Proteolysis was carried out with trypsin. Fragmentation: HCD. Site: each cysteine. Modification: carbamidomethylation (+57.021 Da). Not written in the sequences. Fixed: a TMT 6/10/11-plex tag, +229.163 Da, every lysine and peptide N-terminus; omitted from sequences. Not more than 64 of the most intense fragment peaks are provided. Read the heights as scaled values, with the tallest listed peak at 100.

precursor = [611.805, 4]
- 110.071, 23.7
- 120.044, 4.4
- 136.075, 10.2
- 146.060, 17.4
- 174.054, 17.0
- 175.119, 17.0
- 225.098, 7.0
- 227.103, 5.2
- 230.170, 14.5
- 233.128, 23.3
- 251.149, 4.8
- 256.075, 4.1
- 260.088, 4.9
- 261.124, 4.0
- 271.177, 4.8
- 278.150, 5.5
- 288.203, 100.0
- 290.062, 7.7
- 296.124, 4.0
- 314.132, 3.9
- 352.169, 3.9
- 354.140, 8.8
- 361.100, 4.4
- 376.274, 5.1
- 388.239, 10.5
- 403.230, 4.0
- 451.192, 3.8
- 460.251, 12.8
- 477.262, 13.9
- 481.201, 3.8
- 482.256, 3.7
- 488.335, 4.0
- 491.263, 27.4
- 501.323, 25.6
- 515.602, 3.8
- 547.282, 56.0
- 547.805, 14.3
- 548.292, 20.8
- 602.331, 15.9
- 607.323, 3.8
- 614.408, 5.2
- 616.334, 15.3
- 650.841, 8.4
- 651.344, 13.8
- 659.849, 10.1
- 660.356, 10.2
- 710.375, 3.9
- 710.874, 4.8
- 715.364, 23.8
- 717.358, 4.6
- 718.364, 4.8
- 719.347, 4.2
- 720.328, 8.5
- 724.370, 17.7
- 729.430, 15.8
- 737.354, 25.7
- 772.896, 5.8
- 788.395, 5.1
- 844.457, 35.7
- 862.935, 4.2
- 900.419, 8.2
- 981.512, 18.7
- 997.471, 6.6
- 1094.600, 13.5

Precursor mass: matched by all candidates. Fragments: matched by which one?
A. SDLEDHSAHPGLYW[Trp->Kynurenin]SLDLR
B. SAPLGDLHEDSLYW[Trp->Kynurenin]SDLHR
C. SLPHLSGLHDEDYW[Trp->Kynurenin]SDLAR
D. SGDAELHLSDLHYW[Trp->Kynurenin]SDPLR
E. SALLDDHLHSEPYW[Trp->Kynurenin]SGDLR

E

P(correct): 90%
Fragment assignments: 110.071 imm(H), 136.075 imm(Y), 175.119 y1, 225.098 int(HS), 227.103 int(EP), 230.170 tag ion, 233.128 int(PY-CO), 251.149 int(HL), 260.088 int(SGD), 261.124 int(PY), 271.177 y2-NH3, 288.203 y2, 296.124 int(SEP-H2O), 314.132 int(SEP), 354.140 int(HSE), 388.239 b2, 403.230 y3, 451.192 int(HSEP), 460.251 y4, 481.201 int(LDDH), 482.256 b7-H2O²⁺, 491.263 b7²⁺, 501.323 b3, 515.602 b12³⁺, 547.282 y5, 547.805 b8²⁺, 607.323 b9-H2O²⁺, 614.408 b4, 616.334 b9²⁺, 650.841 b10-H2O²⁺, 659.849 b10²⁺, 660.356 b10²⁺+i, 715.364 b11-H2O²⁺, 719.347 y6-H2O, 720.328 y6-NH3, 724.370 b11²⁺, 729.430 b5, 737.354 y6, 772.896 b12²⁺, 844.457 b6, 900.419 y7, 981.512 b7, 997.471 y8, 1094.600 b8